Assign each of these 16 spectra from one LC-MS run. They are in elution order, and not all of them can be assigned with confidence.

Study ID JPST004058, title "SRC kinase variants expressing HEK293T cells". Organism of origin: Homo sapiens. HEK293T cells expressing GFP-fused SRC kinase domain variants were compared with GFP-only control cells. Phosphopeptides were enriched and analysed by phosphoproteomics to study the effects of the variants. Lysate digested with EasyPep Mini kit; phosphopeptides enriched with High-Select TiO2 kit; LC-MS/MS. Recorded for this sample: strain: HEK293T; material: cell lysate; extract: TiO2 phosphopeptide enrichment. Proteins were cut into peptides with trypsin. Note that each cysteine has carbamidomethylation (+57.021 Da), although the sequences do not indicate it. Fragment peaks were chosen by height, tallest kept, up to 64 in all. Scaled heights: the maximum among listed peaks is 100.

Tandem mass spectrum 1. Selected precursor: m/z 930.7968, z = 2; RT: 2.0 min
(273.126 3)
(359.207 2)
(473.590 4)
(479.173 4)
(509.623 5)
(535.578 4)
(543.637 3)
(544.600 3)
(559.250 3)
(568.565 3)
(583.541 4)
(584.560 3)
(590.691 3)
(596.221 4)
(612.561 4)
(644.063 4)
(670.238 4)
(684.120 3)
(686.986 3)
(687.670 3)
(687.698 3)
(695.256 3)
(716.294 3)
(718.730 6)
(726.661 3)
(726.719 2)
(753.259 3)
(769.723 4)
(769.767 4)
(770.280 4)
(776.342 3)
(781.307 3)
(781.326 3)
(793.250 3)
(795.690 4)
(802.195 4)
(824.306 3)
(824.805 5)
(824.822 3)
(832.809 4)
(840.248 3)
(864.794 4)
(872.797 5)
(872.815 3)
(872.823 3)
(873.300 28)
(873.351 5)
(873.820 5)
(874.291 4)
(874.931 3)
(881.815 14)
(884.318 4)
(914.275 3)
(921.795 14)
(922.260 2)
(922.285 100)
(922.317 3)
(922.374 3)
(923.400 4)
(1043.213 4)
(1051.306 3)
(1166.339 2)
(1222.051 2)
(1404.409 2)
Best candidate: QRS[Phospho]DQDS[Phospho]DS[Phospho]DQPSR (40%)
Observed mass: 1859.579 Da
Explained peaks:
y3 359.207
y7 884.318
y8 1051.306
y9 1166.339
b5 695.256
b10^2 687.670
b6-NH3 793.250
b11-H3PO4 1404.409
p-H3PO4^2 881.815
p-H2O^2 921.795
p-NH3^2 922.285

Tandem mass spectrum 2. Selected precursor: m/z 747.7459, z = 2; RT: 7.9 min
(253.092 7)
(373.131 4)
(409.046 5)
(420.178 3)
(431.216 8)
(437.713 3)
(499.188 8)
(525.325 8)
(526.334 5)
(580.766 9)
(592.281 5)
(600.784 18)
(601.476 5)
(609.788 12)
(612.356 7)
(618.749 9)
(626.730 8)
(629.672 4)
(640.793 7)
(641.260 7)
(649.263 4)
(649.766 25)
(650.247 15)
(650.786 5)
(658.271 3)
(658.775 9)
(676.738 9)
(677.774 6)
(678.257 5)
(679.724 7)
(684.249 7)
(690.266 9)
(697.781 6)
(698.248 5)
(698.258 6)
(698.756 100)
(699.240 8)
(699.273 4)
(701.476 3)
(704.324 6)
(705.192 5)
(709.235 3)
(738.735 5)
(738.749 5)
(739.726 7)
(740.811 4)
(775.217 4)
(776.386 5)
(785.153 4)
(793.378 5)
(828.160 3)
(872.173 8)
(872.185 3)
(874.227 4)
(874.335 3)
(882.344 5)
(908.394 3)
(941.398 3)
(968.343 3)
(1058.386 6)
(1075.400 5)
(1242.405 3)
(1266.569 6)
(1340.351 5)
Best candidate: HDS[Phospho]S[Phospho]DTS[Phospho]PPRR (50%); HDS[Phospho]S[Phospho]DT[Phospho]SPPRR (20%)
The site of the modification is ambiguous.
Observed mass: 1493.477 Da
Explained peaks for the leading candidate:
y4 525.325
y6 793.378
y7 908.394
y8 1075.400
y9 1242.405
b2 253.092
y8-NH3 1058.386
b6-H3PO4 705.192
b6-H2O 785.153
b7-H3PO4 872.185
p-H3PO4^2 698.756
p-H2O^2 738.735

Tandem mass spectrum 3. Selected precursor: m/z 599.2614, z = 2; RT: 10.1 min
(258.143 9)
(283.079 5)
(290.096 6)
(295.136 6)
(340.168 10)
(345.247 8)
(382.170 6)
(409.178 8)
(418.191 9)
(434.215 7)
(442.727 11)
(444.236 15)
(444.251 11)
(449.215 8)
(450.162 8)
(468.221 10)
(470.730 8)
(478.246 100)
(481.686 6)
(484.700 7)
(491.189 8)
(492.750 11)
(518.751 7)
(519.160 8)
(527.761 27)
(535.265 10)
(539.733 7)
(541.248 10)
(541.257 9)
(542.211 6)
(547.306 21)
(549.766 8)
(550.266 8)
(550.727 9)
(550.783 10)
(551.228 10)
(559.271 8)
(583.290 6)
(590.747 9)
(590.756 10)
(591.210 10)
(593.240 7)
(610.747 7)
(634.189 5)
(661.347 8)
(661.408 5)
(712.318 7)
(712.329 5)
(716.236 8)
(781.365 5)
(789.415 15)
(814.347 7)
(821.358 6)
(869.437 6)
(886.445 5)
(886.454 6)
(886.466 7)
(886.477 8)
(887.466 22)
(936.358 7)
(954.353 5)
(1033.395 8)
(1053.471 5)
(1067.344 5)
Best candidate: GSS[Phospho]PQNTTTPK (95%)
Observed mass: 1196.508 Da
Explained peaks:
y5 547.306
y6 661.347
y7 789.415
y8 886.466
y9 1053.471
b9 954.353
y8-NH3 869.437
y9-H3PO4^2 478.246
b5-H2O 519.160
b6-NH3 634.189
b9-H2O 936.358
b10-H2O 1033.395
p-H3PO4^2 550.266
p-NH3^2 590.747
NTTT internal 418.191

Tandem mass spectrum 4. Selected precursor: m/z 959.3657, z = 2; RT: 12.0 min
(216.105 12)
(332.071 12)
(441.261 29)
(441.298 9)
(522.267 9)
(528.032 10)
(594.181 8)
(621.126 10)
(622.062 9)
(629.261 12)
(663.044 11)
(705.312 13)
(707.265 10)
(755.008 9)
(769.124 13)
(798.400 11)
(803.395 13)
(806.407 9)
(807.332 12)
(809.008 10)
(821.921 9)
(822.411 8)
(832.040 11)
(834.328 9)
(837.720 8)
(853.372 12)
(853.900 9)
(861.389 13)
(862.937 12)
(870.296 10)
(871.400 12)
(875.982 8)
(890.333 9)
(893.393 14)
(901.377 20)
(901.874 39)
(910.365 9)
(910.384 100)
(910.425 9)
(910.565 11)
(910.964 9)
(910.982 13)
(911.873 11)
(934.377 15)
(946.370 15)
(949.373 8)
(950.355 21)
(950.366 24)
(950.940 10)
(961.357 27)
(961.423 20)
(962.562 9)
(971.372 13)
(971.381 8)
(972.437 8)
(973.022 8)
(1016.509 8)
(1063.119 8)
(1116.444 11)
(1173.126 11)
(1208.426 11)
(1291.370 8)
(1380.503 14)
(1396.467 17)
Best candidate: SRKS[Phospho]PS[Phospho]PAGGGSS[Phospho]PYSR (40%); S[Phospho]RKSPS[Phospho]PAGGGSS[Phospho]PYSR (10%); SRKS[Phospho]PS[Phospho]PAGGGS[Phospho]SPYSR (10%)
The site of the modification is ambiguous.
Observed mass: 1916.717 Da
Explained peaks for the leading candidate:
y4 522.267
y8 890.333
b8 971.372
b13 1396.467
b4-H3PO4 441.261
b6-H3PO4 705.312
p-H3PO4^2 910.384
p-H2O^2 950.366

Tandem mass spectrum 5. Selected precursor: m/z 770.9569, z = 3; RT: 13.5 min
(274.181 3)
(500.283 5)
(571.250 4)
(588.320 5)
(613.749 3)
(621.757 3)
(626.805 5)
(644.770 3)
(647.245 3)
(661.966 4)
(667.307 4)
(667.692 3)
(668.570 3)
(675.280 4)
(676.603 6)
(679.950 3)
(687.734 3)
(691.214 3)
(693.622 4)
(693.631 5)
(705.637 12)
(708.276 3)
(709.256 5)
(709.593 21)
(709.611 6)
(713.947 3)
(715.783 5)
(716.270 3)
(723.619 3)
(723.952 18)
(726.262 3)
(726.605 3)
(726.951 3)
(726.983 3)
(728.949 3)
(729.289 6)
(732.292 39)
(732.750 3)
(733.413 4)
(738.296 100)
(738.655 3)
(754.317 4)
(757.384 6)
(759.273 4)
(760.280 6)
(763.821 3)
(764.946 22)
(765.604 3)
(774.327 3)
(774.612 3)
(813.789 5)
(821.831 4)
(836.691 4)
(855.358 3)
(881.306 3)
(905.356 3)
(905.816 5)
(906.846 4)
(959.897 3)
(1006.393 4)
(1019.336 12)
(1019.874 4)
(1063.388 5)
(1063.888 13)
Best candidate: GQSQTS[Phospho]PDHRS[Phospho]DTSS[Phospho]PEVR (50%); GQSQTS[Phospho]PDHRS[Phospho]DTS[Phospho]SPEVR (30%); GQSQT[Phospho]SPDHRS[Phospho]DTSS[Phospho]PEVR (10%); GQSQT[Phospho]SPDHRS[Phospho]DTS[Phospho]SPEVR (5%)
The site of the modification is ambiguous.
Observed mass: 2309.849 Da
Explained peaks for the leading candidate:
y4 500.283
y6 754.317
y7 855.358
y10^2 647.245
y11^2 715.783
y13^2 821.831
y16^2 1019.874
y17^2 1063.388
y17^3 709.256
b8 881.306
b17^2 1019.336
y7-H3PO4 757.384
y15-H3PO4^2 906.846
b6-H3PO4 571.250
b14-H2O^2 813.789
b16-H3PO4^2 905.816
p-H3PO4^3 738.296
p-H2O^3 764.946

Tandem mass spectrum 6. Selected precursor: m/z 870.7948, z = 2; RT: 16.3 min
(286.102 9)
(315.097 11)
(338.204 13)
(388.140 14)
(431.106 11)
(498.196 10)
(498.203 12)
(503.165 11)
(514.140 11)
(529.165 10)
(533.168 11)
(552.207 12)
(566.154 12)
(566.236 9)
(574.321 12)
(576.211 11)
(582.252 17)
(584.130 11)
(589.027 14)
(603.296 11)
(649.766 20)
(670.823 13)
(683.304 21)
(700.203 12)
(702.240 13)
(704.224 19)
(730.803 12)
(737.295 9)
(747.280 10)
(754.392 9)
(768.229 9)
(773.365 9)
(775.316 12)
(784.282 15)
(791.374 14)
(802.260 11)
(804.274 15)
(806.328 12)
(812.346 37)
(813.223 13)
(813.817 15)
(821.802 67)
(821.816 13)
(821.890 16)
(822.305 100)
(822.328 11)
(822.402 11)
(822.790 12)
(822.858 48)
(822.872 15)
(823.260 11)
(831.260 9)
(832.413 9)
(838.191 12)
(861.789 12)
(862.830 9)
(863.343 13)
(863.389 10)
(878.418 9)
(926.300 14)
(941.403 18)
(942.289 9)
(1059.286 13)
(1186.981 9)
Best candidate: DS[Phospho]EGDDTEETEDYR (70%); DSEGDDT[Phospho]EETEDYR (10%)
The site of the modification is ambiguous.
Observed mass: 1739.575 Da
Explained peaks for the leading candidate:
y4 582.252
y5 683.304
y6 812.346
y7 941.403
b5 584.130
y13-H2O^2 804.274
b8-H3PO4 831.260
p-H3PO4^2 821.802
p-H2O^2 861.789
p-H3PO4^2+i 822.305

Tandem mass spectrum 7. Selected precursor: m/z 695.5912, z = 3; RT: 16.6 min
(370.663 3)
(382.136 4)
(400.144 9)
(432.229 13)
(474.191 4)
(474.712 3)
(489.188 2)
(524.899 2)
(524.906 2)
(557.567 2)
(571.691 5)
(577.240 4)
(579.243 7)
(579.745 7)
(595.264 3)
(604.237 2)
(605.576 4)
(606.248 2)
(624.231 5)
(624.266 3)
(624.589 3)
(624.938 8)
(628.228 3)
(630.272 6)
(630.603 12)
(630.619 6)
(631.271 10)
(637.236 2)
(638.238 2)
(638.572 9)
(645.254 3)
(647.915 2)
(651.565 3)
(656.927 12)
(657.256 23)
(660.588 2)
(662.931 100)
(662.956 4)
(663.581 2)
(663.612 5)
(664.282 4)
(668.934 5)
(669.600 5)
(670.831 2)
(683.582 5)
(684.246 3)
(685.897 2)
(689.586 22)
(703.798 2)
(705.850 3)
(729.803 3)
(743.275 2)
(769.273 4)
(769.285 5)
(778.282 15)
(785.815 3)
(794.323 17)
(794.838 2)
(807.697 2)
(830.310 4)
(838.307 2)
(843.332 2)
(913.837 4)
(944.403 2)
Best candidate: DGSGT[Phospho]PSRHS[Phospho]LSGSS[Phospho]PGMK (35%); DGS[Phospho]GTPSRHS[Phospho]LSGSS[Phospho]PGMK (20%)
The site of the modification is ambiguous.
Observed mass: 2083.752 Da
Explained peaks for the leading candidate:
y4 432.229
y7 743.275
y8 830.310
y11^2 624.231
y14^2 794.323
y17^3 638.238
b8 838.307
b10^2 571.691
b11^2 628.228
y14-NH3^2 785.815
b5-H3PO4 400.144
b11-H3PO4^2 579.243
b15-H3PO4^2 778.282
p-H3PO4^3 662.931
p-H2O^3 689.586
PSRHS[Phospho] internal 645.254
b11-H3PO4^2+i 579.745

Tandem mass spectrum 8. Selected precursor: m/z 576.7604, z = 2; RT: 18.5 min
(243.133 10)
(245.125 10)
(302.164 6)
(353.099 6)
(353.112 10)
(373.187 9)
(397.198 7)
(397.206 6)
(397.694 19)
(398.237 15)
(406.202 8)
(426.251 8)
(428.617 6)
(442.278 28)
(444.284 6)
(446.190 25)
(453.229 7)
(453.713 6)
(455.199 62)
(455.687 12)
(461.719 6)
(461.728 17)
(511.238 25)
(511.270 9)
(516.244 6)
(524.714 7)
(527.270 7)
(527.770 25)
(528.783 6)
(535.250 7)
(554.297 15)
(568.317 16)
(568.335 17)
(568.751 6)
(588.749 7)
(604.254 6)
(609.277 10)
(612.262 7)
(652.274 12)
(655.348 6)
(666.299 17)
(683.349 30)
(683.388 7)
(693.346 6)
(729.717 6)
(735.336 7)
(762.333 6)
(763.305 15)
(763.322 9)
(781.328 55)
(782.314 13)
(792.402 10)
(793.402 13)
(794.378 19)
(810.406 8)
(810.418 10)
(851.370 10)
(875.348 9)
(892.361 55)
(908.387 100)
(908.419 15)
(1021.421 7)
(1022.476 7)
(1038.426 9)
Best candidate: MIGAQSS[Phospho]PGPK (80%); MIGAQS[Phospho]SPGPK (20%)
The site of the modification is ambiguous.
Observed mass: 1151.506 Da
Explained peaks for the leading candidate:
y4 398.237
y6 652.274
y8 851.370
y9 908.387
y10^2 511.238
b4 373.187
y6-H3PO4 554.297
y7-H2O 762.333
y7-NH3 763.305
y9-H3PO4 810.406
y9-NH3^2 446.190
b10-H3PO4 908.419
p-H3PO4^2 527.770

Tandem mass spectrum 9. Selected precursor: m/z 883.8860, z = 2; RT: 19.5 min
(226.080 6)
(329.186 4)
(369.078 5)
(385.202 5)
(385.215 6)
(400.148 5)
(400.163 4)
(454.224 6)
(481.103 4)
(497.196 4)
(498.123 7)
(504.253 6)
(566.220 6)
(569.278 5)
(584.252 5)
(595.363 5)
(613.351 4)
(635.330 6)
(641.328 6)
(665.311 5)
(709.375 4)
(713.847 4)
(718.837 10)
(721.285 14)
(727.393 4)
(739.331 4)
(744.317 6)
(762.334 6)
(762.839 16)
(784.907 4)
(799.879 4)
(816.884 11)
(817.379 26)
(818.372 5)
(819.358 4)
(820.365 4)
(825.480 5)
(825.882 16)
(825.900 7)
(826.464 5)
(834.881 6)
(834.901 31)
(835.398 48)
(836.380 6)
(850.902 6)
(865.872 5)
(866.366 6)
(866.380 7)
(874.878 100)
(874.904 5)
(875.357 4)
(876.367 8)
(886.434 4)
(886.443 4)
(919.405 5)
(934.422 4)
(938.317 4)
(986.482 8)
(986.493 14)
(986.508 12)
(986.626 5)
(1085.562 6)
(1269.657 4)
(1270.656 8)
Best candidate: ENSS[Phospho]PSVTSANLDHTK (95%); ENS[Phospho]SPSVTSANLDHTK (5%)
The site of the modification is ambiguous.
Observed mass: 1765.757 Da
Explained peaks for the leading candidate:
y3 385.215
y9 986.493
y10 1085.562
y12 1269.657
y12^2 635.330
y13^2 718.837
y14^2 762.334
y15^2 819.358
b4 498.123
y6-H2O 709.375
b2-H2O 226.080
b4-H3PO4 400.148
b4-NH3 481.103
b5-H3PO4 497.196
p-H3PO4^2 834.901
p-H2O^2 874.878
p-NH3^2 875.357
p-H3PO4^2+i 835.398

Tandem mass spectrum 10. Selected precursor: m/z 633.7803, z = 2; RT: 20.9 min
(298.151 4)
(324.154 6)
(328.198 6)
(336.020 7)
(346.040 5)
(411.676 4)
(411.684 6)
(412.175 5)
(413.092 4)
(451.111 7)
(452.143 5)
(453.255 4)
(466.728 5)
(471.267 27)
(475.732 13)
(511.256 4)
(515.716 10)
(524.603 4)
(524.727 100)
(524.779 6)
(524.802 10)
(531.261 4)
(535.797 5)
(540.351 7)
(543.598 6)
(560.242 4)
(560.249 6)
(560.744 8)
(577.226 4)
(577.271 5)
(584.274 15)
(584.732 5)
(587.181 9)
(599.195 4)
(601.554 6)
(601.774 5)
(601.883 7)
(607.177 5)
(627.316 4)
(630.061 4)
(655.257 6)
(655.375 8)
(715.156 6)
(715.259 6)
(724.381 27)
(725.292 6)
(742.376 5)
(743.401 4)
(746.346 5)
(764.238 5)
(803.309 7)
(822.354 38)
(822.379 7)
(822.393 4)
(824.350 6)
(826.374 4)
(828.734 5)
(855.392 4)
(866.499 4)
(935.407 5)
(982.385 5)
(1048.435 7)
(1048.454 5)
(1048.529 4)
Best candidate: FAPEPSS[Phospho]PGAAR (70%); FAPEPS[Phospho]SPGAAR (15%)
The site of the modification is ambiguous.
Observed mass: 1265.546 Da
Explained peaks for the leading candidate:
y5 471.267
y7 725.292
y8 822.354
y8^2 411.676
y10 1048.454
y10^2 524.727
y11^2 560.242
y7-H3PO4 627.316
y8-H3PO4 724.381
y10-H3PO4^2 475.732
y10-H2O^2 515.716
y11-H3PO4^2 511.256
b3-H2O 298.151
PEP internal 324.154

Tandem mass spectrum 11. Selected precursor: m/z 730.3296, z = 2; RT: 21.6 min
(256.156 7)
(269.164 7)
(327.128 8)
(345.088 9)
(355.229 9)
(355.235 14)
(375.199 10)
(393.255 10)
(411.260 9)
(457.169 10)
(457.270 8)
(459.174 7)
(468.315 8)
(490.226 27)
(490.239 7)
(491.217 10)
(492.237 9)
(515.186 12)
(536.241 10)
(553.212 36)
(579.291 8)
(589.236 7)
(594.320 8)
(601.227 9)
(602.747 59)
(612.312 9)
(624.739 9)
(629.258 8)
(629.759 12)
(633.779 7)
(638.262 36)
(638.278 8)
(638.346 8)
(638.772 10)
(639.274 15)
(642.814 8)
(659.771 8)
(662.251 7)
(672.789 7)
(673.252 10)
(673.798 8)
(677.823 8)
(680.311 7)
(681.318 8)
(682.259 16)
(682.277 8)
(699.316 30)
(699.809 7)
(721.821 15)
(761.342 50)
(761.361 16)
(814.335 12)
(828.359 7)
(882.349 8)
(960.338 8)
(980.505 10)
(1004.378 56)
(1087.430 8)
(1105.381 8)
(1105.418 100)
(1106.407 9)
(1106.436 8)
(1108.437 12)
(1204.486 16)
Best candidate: LAAVT[Phospho]YN[Deamidated]GVDNNK (55%)
Observed mass: 1458.645 Da
Explained peaks:
y3 375.199
y4 490.226
y7 761.342
y9 1105.418
y9^2 553.212
y10 1204.486
y10^2 602.747
y11^2 638.262
b4 355.235
b5 536.241
b6 699.316
b7 814.335
y11-H2O^2 629.258
y11-NH3^2 629.759
p-NH3^2 721.821
AVT[Phospho]Y internal 515.186

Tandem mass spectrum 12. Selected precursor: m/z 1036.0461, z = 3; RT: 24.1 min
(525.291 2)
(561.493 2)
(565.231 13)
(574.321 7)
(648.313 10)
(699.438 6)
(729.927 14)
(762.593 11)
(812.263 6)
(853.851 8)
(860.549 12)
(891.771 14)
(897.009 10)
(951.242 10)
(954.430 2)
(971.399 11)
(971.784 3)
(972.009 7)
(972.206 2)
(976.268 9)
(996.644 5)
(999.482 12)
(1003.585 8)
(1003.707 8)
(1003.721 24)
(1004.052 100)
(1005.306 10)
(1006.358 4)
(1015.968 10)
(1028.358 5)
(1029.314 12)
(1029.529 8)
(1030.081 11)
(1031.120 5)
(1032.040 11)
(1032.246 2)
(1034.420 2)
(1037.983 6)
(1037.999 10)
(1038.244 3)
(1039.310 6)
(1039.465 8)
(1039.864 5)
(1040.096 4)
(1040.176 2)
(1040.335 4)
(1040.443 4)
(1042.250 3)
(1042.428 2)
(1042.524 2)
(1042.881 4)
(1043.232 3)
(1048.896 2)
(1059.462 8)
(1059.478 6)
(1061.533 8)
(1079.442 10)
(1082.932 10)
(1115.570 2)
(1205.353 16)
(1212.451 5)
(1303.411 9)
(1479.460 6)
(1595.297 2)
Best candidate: KDEET[Phospho]EESEY[Phospho]DS[Phospho]EHENSEPVTNIR (15%); KDEET[Phospho]EES[Phospho]EYDS[Phospho]EHENSEPVTNIR (15%); KDEET[Phospho]EES[Phospho]EY[Phospho]DSEHENSEPVTNIR (5%)
The site of the modification is ambiguous.
Observed mass: 3105.116 Da
Explained peaks for the leading candidate:
y9 1029.529
y11^2 648.313
y14^2 853.851
y19^2 1212.451
b6 812.263
b8 1028.358
b15^2 1039.310
y17-H3PO4^2 1034.420

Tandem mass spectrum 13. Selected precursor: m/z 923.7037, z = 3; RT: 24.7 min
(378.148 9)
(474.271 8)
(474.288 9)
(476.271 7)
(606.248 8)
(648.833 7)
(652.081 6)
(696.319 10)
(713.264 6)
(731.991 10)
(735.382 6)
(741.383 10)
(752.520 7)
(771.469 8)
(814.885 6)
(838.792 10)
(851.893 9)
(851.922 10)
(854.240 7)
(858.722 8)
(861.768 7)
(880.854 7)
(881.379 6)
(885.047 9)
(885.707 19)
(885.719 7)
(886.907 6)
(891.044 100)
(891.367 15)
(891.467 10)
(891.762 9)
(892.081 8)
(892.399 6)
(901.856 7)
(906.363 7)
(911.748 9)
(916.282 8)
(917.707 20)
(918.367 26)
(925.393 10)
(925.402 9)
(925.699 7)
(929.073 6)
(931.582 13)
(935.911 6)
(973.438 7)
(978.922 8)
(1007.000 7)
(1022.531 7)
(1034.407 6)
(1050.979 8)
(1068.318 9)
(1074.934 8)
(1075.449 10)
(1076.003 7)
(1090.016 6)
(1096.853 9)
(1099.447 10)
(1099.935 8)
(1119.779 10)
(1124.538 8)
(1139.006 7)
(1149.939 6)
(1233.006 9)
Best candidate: TRS[Phospho]WDSSS[Phospho]PVDRPEPEAAS[Phospho]PTTR (25%); T[Phospho]RSWDSSS[Phospho]PVDRPEPEAAS[Phospho]PTTR (5%); TRSWDS[Phospho]SS[Phospho]PVDRPEPEAAS[Phospho]PTTR (5%); TRS[Phospho]WDSS[Phospho]SPVDRPEPEAAS[Phospho]PTTR (5%)
The site of the modification is ambiguous.
Observed mass: 2768.089 Da
Explained peaks for the leading candidate:
y4 474.271
y12^2 696.319
y15^2 851.893
y17^2 978.922
b14^2 880.854
y18-H3PO4^2 973.438
b19-H3PO4^2 1099.447
p-H3PO4^3 891.044
p-H2O^3 917.707

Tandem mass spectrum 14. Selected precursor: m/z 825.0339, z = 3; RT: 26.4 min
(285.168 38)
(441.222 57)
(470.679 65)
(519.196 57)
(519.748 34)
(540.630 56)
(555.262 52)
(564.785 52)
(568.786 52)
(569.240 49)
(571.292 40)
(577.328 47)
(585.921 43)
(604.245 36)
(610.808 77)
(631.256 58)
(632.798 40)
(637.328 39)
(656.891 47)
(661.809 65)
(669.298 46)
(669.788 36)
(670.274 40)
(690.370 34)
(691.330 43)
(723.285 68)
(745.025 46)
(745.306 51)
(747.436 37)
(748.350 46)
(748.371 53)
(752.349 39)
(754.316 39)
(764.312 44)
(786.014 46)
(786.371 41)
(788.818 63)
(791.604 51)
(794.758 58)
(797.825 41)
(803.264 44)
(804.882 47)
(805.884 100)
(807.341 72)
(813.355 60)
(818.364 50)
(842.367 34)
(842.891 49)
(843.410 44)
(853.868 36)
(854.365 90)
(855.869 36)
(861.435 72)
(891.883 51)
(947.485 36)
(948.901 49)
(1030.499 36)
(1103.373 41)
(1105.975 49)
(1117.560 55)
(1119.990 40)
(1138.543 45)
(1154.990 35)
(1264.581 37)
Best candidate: RQSS[Phospho]PSCGPVAETSSIGN[Deamidated]GDGISK with an M+1 precursor (70%)
Observed mass: 2472.080 Da (M+1 peak)
Explained peaks:
y7 691.330
y8 748.350
y9 861.435
y12^2 568.786
b2 285.168
b6 723.285
b8^2 470.679
b9^2 519.196
b11^2 604.245
b18^2 948.901
b22^2 1119.990
y9-H2O 843.410
y17-H2O^2 786.371
b4-H3PO4 441.222
b8-H3PO4 842.367
b10-H3PO4^2 519.748
b11-H3PO4^2 555.262
b15-NH3^2 797.825
b16-H2O^2 853.868
b16-NH3^2 854.365
b23-NH3^2 1154.990

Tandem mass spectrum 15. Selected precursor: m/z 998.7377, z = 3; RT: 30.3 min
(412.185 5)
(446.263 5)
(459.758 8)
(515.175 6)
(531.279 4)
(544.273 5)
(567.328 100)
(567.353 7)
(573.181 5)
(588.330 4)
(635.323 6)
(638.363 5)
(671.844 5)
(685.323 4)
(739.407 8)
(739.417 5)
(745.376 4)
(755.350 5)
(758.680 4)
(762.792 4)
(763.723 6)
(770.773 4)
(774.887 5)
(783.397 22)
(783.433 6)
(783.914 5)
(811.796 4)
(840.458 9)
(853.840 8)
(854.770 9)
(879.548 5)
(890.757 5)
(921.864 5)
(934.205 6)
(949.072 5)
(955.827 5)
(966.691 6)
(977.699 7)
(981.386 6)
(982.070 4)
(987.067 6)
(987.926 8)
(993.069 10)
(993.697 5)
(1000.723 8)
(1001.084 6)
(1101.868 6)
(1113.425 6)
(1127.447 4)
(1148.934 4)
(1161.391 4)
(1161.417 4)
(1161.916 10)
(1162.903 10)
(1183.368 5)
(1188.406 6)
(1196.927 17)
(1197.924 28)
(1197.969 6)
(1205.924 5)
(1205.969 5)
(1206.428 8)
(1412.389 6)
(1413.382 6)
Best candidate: M[Oxidation]CY[Phospho]QCESEDEPQADGSGLTTAPPTPR with an M+1 precursor (50%); M[Oxidation]CYQCES[Phospho]EDEPQADGSGLTTAPPTPR with an M+1 precursor (10%)
The site of the modification is ambiguous.
Observed mass: 2993.191 Da (M+1 peak)
Explained peaks for the leading candidate:
y5 567.328
y6 638.363
y7 739.407
y8 840.458
y13^2 635.323
y16^2 783.397
y16-NH3^2 774.887
PQAD internal 412.185

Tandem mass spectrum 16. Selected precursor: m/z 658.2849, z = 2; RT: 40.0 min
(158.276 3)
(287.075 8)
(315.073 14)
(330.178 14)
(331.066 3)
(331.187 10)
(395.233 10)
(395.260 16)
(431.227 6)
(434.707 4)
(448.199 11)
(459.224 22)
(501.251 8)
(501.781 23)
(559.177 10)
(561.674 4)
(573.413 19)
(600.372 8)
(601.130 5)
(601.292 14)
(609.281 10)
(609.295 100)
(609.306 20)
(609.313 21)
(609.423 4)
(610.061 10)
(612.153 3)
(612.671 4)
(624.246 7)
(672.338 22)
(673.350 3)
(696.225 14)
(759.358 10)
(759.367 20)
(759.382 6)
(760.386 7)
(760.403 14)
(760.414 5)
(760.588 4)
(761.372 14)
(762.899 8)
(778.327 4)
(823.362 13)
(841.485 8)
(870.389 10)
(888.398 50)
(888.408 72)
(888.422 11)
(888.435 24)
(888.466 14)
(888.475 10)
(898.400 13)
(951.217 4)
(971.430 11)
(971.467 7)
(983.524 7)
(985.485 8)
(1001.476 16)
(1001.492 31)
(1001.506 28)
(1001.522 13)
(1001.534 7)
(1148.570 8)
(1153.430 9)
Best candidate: S[Phospho]FLESNYFTK (99%)
Observed mass: 1314.555 Da
Explained peaks:
y3 395.233
y5 672.338
y6 759.367
y7 888.408
y8 1001.492
y8^2 501.251
y9 1148.570
b2 315.073
y7-H2O 870.389
b3-H3PO4 330.178
b4-H3PO4 459.224
b7-H3PO4 823.362
a2 287.075
p-H3PO4^2 609.295